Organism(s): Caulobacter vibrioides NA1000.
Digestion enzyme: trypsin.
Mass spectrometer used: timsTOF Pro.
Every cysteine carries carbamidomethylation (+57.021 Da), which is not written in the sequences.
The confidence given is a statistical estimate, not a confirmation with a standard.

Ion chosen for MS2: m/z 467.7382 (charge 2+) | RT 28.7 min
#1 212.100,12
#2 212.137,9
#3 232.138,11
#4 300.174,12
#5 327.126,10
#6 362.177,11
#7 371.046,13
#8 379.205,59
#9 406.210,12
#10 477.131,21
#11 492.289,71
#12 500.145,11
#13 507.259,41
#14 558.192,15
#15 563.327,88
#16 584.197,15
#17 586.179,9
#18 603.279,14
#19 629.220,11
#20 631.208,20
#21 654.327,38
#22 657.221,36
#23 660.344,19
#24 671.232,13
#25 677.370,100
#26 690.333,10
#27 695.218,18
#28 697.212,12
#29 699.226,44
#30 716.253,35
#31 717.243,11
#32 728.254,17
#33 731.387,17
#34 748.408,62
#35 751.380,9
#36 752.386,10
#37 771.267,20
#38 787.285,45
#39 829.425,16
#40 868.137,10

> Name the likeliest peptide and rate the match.
DAANALFGR
How sure: 0.99

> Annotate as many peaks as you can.
232.14: y2, 362.18: y3-NH3, 379.21: y3, 492.29: y4, 563.33: y5, 660.34: y6-NH3, 677.37: y6, 731.39: y7-NH3, 748.41: y7

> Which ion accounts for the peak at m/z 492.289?
The m/z 492.289 peak is y4, meaning the last 4 residues (LFGR), charge 1+.

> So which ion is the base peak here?
m/z 677.370 is due to y6, that is, the last 6 residues (NALFGR), charge 1+.

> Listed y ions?
y2, y3, y4, y5, y6 and y7.